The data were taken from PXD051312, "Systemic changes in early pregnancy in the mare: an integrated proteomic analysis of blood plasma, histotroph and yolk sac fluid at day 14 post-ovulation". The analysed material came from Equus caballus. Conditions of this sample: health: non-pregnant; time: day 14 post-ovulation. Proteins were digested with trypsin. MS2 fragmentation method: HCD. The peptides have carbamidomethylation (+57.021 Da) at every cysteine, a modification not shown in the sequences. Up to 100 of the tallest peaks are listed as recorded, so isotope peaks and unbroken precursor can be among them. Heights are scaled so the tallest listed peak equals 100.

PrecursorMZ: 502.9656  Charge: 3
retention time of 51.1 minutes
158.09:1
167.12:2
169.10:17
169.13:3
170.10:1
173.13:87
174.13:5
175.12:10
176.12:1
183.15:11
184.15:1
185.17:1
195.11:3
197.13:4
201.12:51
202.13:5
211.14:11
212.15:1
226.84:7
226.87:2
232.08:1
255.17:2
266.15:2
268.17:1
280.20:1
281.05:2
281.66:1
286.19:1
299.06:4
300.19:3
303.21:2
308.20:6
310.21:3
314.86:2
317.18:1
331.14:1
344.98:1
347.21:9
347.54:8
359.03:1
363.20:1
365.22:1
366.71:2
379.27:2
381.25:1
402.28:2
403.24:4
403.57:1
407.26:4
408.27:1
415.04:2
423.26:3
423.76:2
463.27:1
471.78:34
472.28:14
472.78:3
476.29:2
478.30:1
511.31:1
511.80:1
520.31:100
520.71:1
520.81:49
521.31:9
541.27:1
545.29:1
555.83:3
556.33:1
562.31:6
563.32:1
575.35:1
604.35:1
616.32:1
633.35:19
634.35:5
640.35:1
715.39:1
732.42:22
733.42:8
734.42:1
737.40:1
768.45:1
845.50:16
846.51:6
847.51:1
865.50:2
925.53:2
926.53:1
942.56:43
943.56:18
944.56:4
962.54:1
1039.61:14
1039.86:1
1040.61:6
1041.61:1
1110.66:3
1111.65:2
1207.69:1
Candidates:
1) SIVPAPPLVACVKR (prob. 99%)
PTMs: only the fixed ones
Formula: C68H119N19O17S
Share of listed intensity explained: 92%
Bond coverage: 12 of 13
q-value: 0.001
Observed mass: 1505.875 Da
Residues the ladder does not order: S1-I2
Assigned peaks:
y1-NH3 158.09
int. PP-CO 167.12
int. PA 169.10
int. VP-CO 169.13
int. PA isotope 170.10
a2 173.13
a2 isotope 174.13
y1 175.12
y1 isotope 176.12
int. PL-CO 183.15
int. PL-CO isotope 184.15
int. PP 195.11
int. VP 197.13
b2 201.12
b2 isotope 202.13
int. PL 211.14
int. PL isotope 212.15
int. AC 232.08
int. PAP 266.15
int. VPA 268.17
y4++ 281.66
y2-NH3 286.19
b3 300.19
y2 303.21
int. PPL 308.20
int. IVP 310.21
y5++ 317.18
int. VAC 331.14
int. PAPP 363.20
int. VPAP 365.22
y6++ 366.71
int. IVPA 381.25
y3 402.28
y11+++ 403.24
y11+++ isotope 403.57
int. PPLV 407.26
int. PPLV isotope 408.27
y7++ 423.26
y7++ isotope 423.76
y8-NH3++ 463.27
y8++ 471.78
y8++ isotope 472.28
y8++ 2nd isotope 472.78
int. PAPPL 476.29
int. PPLVA 478.30
y9-NH3++ 511.80
y9++ 520.31
y9++ isotope 520.81
y9++ 2nd isotope 521.31
y4-NH3 545.29
y10++ 555.83
y10++ isotope 556.33
y4 562.31
y4 isotope 563.32
int. PAPPLV 575.35
y11++ 604.35
y5-NH3 616.32
y5 633.35
y5 isotope 634.35
int. PLVACV 640.35
y6-NH3 715.39
y6 732.42
y6 isotope 733.42
y6 2nd isotope 734.42
y7 845.50
y7 isotope 846.51
y7 2nd isotope 847.51
y8-NH3 925.53
y8 942.56
y8 isotope 943.56
y8 2nd isotope 944.56
y9 1039.61
y9 isotope 1040.61
y9 2nd isotope 1041.61
y10 1110.66